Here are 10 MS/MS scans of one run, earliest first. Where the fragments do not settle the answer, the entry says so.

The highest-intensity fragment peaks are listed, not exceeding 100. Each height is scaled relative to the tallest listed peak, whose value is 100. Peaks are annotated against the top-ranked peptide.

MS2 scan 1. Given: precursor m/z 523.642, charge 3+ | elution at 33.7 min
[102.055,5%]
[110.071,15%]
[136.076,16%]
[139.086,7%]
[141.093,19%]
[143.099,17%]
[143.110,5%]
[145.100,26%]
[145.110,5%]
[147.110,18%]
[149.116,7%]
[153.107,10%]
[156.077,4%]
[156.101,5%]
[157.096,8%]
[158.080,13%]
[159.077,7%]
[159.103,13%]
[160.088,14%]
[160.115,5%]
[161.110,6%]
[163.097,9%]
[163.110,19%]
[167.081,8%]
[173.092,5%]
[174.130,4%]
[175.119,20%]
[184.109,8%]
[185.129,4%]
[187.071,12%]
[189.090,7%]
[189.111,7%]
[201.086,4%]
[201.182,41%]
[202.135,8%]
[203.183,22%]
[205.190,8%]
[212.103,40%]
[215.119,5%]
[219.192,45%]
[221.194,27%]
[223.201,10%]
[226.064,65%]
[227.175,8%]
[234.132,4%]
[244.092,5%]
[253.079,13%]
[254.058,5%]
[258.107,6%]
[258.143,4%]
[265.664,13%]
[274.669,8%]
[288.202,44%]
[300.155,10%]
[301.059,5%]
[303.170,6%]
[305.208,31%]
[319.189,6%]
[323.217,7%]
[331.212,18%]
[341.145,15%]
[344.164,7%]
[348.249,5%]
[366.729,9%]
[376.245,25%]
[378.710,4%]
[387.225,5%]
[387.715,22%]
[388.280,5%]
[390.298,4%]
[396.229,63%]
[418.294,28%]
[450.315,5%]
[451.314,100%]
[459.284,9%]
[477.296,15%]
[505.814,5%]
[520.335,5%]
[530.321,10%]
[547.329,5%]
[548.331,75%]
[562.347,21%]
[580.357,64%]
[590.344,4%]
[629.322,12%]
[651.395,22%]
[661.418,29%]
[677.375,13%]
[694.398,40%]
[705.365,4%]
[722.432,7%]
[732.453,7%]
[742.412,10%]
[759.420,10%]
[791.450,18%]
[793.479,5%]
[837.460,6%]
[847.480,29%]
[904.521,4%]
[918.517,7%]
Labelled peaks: 451.31 -> y1 +K[iTRAQ8plex], 580.36 -> y2 +E, 651.40 -> y3 +A, 722.43 -> y4 +A, 837.46 -> y5 +N[Deamidated], 376.25 -> b1 +[iTRAQ8plex]-A, 477.30 -> b2 +T, 548.33 -> b3 +A, 661.42 -> b4 +L, 732.45 -> b5 +A, 847.48 -> b6 +N[Deamidated], 918.52 -> b7 +A, 562.35 -> y2-H2O, 459.28 -> b2-H2O, 530.32 -> b3-H2O, 348.25 -> a1, 520.34 -> a3, 258.11 -> AN[Deamidated]A internal, 300.16 -> LAN[Deamidated] internal, 102.06 -> imm(E)
Top candidate: [iTRAQ8plex]-ATALAN[Deamidated]AAEK[iTRAQ8plex]
Probability: 0.99
PTMs: an iTRAQ 8-plex tag on the N-terminus, deamidation on N6 and an iTRAQ 8-plex tag on K10 | Residues the ladder does not order: none

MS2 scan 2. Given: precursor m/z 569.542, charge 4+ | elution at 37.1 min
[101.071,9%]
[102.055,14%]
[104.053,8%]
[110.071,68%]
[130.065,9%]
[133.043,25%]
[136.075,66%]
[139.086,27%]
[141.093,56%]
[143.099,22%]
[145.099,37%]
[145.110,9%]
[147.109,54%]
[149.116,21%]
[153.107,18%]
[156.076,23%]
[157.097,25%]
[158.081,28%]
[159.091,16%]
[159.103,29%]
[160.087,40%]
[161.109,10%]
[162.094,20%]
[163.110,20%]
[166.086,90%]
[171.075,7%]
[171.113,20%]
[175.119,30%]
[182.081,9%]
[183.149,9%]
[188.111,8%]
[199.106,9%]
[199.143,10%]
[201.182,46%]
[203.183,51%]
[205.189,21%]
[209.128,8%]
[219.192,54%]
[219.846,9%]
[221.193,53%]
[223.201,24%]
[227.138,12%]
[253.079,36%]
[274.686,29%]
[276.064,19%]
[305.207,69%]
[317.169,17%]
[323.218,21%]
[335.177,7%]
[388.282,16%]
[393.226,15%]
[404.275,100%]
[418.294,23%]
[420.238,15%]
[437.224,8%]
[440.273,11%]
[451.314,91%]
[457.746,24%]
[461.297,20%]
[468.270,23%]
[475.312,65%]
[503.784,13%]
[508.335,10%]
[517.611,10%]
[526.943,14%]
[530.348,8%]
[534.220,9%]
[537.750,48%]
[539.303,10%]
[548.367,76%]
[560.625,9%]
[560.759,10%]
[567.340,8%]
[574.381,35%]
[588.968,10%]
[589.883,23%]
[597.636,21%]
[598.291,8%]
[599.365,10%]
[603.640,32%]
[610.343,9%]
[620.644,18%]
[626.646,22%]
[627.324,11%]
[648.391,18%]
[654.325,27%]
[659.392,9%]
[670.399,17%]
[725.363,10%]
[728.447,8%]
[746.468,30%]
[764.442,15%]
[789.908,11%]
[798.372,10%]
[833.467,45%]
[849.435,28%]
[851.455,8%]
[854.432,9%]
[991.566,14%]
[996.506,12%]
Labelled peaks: 166.09 -> y1 +F, 418.29 -> b1 +[iTRAQ8plex]-L, 648.39 -> b3 +TE, 393.23 -> b4++ +H, 457.75 -> b5++ +E, 789.91 -> b10++, 526.94 -> b10+++, 854.43 -> b11++ +E, 603.64 -> b12+++ +T, 102.06 -> imm(E), 110.07 -> imm(H)
Top candidate: [iTRAQ8plex]-LTEHEIEREHETSTLF
Probability: 0.65

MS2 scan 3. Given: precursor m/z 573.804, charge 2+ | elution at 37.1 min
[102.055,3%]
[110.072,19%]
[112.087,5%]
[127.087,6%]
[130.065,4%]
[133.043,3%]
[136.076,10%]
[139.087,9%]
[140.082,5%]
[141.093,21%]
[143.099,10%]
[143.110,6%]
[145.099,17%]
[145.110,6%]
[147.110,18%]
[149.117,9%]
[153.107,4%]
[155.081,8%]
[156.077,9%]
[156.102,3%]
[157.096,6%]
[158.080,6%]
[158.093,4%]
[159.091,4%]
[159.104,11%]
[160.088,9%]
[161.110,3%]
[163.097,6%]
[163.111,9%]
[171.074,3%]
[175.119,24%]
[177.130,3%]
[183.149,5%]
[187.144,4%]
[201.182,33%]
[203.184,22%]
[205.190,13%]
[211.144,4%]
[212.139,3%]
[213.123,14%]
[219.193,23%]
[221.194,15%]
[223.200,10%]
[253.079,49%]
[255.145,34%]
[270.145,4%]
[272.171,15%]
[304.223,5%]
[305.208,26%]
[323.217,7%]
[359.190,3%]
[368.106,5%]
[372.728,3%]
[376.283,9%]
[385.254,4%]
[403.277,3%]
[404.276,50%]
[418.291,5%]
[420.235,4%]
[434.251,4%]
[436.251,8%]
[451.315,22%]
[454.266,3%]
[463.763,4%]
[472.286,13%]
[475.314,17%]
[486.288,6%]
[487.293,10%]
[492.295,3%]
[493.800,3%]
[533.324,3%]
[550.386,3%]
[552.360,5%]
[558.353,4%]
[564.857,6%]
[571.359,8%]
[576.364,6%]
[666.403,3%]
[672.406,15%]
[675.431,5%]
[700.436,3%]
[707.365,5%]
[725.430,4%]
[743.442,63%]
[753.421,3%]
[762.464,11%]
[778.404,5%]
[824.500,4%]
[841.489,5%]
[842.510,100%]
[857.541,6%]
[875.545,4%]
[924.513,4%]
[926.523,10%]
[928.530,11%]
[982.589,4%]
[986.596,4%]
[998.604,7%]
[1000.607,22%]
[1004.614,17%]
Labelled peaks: nothing assigned
Top candidate: unassigned

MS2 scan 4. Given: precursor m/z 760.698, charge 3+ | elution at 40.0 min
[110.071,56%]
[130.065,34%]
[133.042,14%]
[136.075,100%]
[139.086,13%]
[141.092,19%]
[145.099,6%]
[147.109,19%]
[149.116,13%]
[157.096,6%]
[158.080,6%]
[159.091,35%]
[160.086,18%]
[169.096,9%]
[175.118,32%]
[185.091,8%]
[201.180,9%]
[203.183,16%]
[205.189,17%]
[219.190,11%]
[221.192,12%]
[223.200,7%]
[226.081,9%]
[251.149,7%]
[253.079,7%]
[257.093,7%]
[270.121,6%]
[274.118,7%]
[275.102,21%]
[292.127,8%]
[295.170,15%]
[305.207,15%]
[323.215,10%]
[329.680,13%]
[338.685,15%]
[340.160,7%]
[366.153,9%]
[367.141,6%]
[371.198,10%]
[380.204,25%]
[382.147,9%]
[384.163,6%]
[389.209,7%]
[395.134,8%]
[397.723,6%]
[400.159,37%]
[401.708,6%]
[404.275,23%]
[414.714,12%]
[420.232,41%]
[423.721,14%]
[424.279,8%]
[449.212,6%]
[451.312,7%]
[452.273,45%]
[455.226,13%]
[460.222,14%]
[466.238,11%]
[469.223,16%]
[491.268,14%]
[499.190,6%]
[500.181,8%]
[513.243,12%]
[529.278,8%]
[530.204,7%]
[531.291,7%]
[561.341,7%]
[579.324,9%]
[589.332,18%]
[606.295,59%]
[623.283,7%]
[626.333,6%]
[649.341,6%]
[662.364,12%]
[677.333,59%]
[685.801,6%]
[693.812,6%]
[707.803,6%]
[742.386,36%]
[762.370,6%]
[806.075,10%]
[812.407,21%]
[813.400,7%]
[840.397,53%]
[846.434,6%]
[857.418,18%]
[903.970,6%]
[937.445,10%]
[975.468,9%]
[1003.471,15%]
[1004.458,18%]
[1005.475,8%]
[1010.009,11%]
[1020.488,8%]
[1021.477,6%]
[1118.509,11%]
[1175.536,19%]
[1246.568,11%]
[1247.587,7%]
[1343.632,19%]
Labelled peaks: 175.12 -> y1 +R, 466.24 -> y3 +YQ, 579.32 -> y4 +I, 742.39 -> y5 +Y, 857.42 -> y6 +D, 1004.46 -> y7 +F, 1118.51 -> y8 +N, 1175.54 -> y9 +G, 1246.57 -> y10 +A, 1343.63 -> y11 +P, 452.27 -> b1 +[iTRAQ8plex]-F, 589.33 -> b2 +H, 295.17 -> b2++, 338.69 -> b3++ +S, 389.21 -> b4++ +T, 937.45 -> b5 +C[Carbamidomethyl], 469.22 -> b5++, 449.21 -> y3-NH3, 840.40 -> y6-NH3, 329.68 -> b3-H2O++, 380.20 -> b4-H2O++, 460.22 -> b5-H2O++, 424.28 -> a1, 561.34 -> a2, 340.16 -> PAGN internal, 110.07 -> imm(H), 133.04 -> imm(C(cam)), 136.08 -> imm(Y), 305.21 -> cleaved tag
Top candidate: [iTRAQ8plex]-FHSTC[Carbamidomethyl]PAGNFDYIYQR
Probability: 0.99
PTMs: an iTRAQ 8-plex tag on the N-terminus and carbamidomethylation on C5 | Residues the ladder does not order: Y14-Q15

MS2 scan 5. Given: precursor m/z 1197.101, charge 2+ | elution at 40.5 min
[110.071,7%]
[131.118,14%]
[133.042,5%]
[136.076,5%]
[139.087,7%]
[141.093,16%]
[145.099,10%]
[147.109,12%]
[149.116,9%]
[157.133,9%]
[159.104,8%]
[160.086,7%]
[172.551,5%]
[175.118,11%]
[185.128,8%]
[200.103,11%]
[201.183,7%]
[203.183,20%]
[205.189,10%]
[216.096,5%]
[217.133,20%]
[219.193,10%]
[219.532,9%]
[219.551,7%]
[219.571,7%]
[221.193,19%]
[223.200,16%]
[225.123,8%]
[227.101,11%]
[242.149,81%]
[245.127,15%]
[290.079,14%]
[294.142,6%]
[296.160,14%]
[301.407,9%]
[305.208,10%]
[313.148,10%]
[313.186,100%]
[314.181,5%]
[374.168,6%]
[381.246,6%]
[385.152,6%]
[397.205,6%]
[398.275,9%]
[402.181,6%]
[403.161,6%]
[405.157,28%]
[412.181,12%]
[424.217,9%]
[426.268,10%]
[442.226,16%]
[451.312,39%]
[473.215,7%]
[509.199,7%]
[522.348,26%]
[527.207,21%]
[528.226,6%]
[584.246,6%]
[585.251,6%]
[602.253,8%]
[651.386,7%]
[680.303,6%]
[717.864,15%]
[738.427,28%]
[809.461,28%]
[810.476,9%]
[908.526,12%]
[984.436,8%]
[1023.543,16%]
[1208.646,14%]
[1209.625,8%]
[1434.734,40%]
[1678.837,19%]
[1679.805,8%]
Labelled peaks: 451.31 -> y1 +K[iTRAQ8plex], 522.35 -> y2 +A, 651.39 -> y3 +E, 738.43 -> y4 +S, 809.46 -> y5 +A, 908.53 -> y6 +V, 1023.54 -> y7 +D, 1208.65 -> y9 +GQ, 1434.73 -> y11 +PE, 717.86 -> y11++, 1678.84 -> y13 +PF, 242.15 -> b2 +LQ, 313.19 -> b3 +A, 426.27 -> b4 +I, 225.12 -> b2-NH3, 296.16 -> b3-NH3, 398.28 -> a4, 157.13 -> AI-CO internal, 185.13 -> AI internal, 200.10 -> QA internal, 217.13 -> PF-CO internal, 227.10 -> PE internal, 245.13 -> PF internal, 290.08 -> EC[Carbamidomethyl] internal, 374.17 -> FPE internal, 385.15 -> IEC[Carbamidomethyl]-H2O internal, 403.16 -> IEC[Carbamidomethyl] internal, 405.16 -> C[Carbamidomethyl]PF internal, 412.18 -> PEGQ internal, 442.23 -> QAIE internal, 527.21 -> PEGQD internal, 133.04 -> imm(C(cam)), 305.21 -> cleaved tag
Top candidate: LQAIEC[Carbamidomethyl]PFPEGQDVASEAK[iTRAQ8plex]
Probability: 0.99
PTMs: carbamidomethylation on C6 and an iTRAQ 8-plex tag on K19 | Residues the ladder does not order: L1-Q2, E5-C6, P7-F8, P9-E10, G11-Q12

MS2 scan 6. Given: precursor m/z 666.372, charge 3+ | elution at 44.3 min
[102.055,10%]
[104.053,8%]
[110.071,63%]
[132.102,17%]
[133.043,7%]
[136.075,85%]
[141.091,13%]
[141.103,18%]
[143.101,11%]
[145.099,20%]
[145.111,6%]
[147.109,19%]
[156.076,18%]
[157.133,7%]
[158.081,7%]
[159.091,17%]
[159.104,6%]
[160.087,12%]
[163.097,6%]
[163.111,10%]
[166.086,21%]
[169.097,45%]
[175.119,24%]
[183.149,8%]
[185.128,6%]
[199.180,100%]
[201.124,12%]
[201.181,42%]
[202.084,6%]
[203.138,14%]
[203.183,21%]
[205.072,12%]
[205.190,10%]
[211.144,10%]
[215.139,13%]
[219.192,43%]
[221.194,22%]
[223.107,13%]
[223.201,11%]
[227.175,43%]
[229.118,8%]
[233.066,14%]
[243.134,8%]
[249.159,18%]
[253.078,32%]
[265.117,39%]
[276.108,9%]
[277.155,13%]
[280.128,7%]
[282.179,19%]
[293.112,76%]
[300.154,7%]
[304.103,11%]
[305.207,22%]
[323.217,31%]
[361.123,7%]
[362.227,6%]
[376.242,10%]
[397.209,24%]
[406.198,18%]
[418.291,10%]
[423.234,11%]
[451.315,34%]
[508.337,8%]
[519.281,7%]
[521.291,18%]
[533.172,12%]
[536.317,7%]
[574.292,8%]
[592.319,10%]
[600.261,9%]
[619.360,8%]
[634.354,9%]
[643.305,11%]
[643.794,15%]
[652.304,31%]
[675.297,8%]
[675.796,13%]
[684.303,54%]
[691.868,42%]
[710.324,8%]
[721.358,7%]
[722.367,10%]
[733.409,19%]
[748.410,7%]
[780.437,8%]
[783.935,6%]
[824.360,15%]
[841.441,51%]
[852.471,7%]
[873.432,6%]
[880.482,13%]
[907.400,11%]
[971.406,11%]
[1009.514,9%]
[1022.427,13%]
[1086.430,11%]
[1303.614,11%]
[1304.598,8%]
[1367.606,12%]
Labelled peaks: 132.10 -> y1 +L, 203.14 -> y2 +A, 521.29 -> b2 +[iTRAQ8plex]-TD, 592.32 -> b3 +A, 721.36 -> b4 +E, 634.35 -> b6++ +NK[iTRAQ8plex], 691.87 -> b7++ +D, 748.41 -> b8++ +I, 783.94 -> b9++ +A, 841.44 -> b10++ +D, 185.13 -> y2-H2O, 102.06 -> imm(E)
Top candidate: [iTRAQ8plex]-TDAENK[iTRAQ8plex]DIADLAL
Probability: 0.90
PTMs: an iTRAQ 8-plex tag on the N-terminus and an iTRAQ 8-plex tag on K6 | Residues the ladder does not order: T1-D2, N5-K6

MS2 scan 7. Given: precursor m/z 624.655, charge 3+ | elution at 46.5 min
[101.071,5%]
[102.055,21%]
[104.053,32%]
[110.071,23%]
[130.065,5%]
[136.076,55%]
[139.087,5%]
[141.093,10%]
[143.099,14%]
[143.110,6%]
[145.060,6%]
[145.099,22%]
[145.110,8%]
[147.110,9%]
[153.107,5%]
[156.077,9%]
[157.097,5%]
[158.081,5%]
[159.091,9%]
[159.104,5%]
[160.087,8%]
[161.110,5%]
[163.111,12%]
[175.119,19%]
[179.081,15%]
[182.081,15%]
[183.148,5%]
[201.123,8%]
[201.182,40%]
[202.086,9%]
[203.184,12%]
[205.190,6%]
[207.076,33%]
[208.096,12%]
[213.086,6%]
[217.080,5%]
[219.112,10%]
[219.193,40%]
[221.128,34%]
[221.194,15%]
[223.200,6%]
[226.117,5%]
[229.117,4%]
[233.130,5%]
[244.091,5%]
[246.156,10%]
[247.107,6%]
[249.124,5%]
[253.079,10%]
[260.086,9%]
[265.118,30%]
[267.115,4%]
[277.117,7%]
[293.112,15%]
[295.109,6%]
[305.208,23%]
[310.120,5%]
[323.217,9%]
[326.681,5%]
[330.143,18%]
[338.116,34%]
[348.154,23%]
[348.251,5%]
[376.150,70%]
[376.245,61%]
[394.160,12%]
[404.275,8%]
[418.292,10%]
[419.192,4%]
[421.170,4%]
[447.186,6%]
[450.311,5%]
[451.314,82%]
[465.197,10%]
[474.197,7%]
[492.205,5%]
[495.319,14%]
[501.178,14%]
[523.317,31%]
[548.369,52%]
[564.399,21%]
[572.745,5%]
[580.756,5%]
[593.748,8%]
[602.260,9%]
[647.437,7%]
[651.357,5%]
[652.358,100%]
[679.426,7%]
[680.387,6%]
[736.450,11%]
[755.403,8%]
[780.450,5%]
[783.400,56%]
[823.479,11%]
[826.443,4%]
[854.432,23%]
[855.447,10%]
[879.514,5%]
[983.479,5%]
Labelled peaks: 451.31 -> y1 +K[iTRAQ8plex], 564.40 -> y2 +L, 679.43 -> y3 +D, 736.45 -> y4 +G, 823.48 -> y5 +S, 249.12 -> b2 +TF, 421.17 -> b4 +GD, 492.21 -> b5 +A, 474.20 -> b5-H2O, 221.13 -> a2, 102.06 -> imm(E)
Top candidate: TFGDAIDSELSGDLK[iTRAQ8plex]
Probability: 0.90
PTMs: an iTRAQ 8-plex tag on K15 | Residues the ladder does not order: T1-F2, G3-D4, I6-L10

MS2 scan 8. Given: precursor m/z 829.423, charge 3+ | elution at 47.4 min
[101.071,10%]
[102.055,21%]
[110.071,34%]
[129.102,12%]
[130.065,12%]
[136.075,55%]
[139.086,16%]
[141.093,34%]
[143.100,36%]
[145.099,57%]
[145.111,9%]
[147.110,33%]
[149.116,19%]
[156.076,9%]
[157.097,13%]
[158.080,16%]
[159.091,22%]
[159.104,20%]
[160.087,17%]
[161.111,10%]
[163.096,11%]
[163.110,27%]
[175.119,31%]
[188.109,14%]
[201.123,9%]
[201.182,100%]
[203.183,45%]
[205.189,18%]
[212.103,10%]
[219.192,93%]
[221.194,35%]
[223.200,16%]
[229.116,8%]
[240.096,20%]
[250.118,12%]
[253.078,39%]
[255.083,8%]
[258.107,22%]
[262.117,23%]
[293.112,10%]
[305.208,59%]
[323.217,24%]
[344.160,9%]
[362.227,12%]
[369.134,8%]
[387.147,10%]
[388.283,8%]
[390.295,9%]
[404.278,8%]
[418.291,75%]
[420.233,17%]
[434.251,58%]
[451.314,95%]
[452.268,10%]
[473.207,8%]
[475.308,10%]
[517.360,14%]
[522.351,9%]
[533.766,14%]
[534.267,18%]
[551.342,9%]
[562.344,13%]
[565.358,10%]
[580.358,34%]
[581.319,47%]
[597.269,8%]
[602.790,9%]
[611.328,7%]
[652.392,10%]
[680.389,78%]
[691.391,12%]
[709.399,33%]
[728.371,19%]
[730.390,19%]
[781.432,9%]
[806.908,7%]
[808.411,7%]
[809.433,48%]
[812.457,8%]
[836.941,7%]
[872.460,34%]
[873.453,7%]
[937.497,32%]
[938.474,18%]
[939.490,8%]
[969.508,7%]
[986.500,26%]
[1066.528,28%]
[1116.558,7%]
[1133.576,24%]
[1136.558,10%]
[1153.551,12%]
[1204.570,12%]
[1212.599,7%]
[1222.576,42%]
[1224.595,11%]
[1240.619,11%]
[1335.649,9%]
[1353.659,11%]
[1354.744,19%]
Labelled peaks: nothing assigned
Top candidate: unassigned

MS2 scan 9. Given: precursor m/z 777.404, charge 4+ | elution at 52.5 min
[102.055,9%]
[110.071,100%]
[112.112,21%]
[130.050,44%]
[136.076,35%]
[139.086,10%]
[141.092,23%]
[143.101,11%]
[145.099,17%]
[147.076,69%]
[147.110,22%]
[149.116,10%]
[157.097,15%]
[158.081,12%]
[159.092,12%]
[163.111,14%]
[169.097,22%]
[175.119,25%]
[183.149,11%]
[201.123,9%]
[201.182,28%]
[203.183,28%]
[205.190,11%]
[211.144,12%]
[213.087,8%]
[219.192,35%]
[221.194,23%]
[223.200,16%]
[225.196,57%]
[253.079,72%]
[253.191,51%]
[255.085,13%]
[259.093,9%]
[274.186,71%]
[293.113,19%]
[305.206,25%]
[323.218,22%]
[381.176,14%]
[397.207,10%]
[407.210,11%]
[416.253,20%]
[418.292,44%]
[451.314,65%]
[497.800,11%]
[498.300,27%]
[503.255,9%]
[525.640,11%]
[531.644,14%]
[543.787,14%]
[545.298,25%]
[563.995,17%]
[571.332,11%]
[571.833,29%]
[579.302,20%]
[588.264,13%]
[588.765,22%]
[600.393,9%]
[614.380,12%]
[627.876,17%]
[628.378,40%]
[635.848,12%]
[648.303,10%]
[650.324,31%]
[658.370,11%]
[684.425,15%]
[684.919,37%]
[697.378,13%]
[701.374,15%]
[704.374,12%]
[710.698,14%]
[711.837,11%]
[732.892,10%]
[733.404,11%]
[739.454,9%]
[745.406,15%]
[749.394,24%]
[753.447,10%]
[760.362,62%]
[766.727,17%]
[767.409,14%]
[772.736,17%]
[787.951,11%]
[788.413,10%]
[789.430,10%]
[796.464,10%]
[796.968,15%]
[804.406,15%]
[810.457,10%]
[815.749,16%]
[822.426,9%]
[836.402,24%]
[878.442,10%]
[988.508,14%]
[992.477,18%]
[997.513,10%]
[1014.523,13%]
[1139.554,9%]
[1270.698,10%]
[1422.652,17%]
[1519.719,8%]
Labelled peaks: 147.08 -> y1 +Q, 878.44 -> y8, 418.29 -> b1 +[iTRAQ8plex]-I, 543.79 -> b7++, 579.30 -> b8++ +A, 1270.70 -> b9 +I, 635.85 -> b9++, 704.37 -> b10++ +H, 732.89 -> b11++ +G, 789.43 -> b12++ +L, 710.70 -> b17+++, 772.74 -> b19+++ +VS, 130.05 -> y1-NH3, 988.51 -> b16-NH3++, 102.06 -> imm(E), 110.07 -> imm(H)
Top candidate: [iTRAQ8plex]-ISEVTHDAIHGLVDNSHVSFVGNNIQ
Probability: 0.65

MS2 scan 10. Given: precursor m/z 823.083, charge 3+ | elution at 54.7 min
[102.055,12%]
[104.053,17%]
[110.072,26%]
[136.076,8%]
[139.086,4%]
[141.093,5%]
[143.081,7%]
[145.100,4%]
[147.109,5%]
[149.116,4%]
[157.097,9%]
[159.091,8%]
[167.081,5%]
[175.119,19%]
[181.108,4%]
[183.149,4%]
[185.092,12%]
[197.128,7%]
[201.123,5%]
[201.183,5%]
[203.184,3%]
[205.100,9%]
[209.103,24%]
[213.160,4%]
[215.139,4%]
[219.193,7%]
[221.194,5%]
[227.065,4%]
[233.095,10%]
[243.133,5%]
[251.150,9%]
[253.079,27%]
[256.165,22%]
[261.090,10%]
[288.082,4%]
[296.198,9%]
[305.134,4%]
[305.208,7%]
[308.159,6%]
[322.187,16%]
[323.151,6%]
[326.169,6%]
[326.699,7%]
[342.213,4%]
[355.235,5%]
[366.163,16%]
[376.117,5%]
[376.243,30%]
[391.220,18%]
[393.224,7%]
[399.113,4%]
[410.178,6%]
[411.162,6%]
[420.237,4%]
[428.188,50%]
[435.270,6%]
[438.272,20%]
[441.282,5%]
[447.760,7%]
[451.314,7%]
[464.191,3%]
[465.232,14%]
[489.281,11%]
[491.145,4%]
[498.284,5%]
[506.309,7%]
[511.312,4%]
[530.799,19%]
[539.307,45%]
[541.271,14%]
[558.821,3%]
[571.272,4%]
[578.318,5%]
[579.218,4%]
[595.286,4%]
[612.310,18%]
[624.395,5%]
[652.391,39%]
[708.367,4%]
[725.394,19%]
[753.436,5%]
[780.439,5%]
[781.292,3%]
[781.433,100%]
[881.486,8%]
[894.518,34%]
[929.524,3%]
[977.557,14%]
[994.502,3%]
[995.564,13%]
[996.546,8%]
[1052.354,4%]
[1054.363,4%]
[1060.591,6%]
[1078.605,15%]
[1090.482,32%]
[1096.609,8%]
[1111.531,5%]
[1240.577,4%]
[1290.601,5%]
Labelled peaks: 428.19 -> y4, 541.27 -> y5 +I, 612.31 -> y6 +A, 725.39 -> y7 +L, 881.49 -> y9 +GV, 1111.53 -> y11 +DD, 1240.58 -> y12 +E, 376.24 -> b1 +[iTRAQ8plex]-A, 539.31 -> b2 +Y, 652.39 -> b3 +I, 781.43 -> b4 +E, 894.52 -> b5 +I, 995.56 -> b6 +T, 1096.61 -> b7 +T, 410.18 -> y4-H2O, 411.16 -> y4-NH3, 595.29 -> y6-NH3, 708.37 -> y7-NH3, 977.56 -> b6-H2O, 1078.61 -> b7-H2O, 511.31 -> a2, 624.40 -> a3, 753.44 -> a4, 157.10 -> GV internal, 181.11 -> HA-CO internal, 197.13 -> IT-H2O internal, 205.10 -> TM-CO internal, 209.10 -> HA internal, 213.16 -> VL internal, 215.14 -> IT internal, 233.10 -> TM internal, 243.13 -> IE internal, 251.15 -> IH internal, 261.09 -> ME internal, 288.08 -> DDG internal, 322.19 -> AIH internal, 376.12 -> MED internal, 393.22 -> AIHA internal, 435.27 -> LAIH internal, 102.06 -> imm(E), 104.05 -> imm(M), 110.07 -> imm(H), 136.08 -> imm(Y), 305.21 -> cleaved tag
Top candidate: [iTRAQ8plex]-AYIEITTMEDDGVLAIHANS
Probability: 0.99
PTMs: an iTRAQ 8-plex tag on the N-terminus | Residues the ladder does not order: G12-V13, H17-S20

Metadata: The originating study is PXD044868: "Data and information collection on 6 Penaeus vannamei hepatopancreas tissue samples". The sample material stems from Penaeus vannamei. Proteins were digested with trypsin. Spectra from Q Exactive HF.